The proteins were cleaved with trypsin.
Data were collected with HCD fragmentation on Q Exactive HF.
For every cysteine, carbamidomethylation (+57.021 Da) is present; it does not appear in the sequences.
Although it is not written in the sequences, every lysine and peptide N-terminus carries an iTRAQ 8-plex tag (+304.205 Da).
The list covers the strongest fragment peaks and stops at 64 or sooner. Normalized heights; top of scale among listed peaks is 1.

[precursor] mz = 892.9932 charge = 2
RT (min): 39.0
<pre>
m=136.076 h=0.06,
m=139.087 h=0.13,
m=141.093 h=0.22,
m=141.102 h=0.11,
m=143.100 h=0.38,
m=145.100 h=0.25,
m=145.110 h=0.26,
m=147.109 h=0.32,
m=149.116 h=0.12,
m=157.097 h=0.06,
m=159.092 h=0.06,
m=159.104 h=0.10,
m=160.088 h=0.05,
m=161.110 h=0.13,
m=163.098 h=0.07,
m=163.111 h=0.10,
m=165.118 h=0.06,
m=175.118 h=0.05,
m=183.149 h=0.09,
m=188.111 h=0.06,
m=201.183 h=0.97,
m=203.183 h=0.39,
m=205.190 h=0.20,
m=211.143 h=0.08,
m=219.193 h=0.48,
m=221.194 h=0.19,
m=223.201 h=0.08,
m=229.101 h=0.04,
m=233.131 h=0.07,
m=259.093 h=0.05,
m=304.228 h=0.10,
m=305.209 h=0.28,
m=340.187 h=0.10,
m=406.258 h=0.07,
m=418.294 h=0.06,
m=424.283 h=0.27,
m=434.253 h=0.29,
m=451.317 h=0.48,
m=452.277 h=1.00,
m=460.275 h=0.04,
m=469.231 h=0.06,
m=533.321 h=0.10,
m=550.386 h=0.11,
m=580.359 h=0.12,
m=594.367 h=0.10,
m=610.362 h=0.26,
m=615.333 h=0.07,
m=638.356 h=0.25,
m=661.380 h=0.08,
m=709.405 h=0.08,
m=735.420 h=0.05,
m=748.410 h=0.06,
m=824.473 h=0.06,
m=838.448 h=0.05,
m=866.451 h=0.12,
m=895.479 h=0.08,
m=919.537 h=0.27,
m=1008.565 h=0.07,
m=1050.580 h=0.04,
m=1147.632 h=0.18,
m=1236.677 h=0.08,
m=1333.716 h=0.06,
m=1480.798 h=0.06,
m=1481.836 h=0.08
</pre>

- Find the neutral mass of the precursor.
  That works out to 1783.972 Da: (m/z − 1.00728) × 2.

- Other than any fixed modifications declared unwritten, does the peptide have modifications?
  No modification to report.

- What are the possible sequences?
  FWPMPLEEK (99%)

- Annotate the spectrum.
  159.09 (immonium W) | 340.19 (int(PLE)) | 424.28 (a1) | 451.32 (y1) | 452.28 (b1) | 460.28 (y5 2+) | 469.23 (int(PLEE)) | 580.36 (y2) | 610.36 (a2) | 638.36 (b2) | 709.41 (y3) | 735.42 (b3) | 866.45 (b4) | 919.54 (y5) | 1050.58 (y6) | 1147.63 (y7) | 1333.72 (y8)

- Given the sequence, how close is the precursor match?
  We calculate m/z 892.9969, so the error is -4.1 ppm.

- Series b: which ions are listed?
  b1, b2, b3 and b4.

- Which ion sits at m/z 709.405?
  That's y3 at m/z 709.405, in other words the last 3 residues (EEK), charge 1+.

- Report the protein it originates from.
  Probable cytosol aminopeptidase (pepA, B0JL23), residues 406 to 414.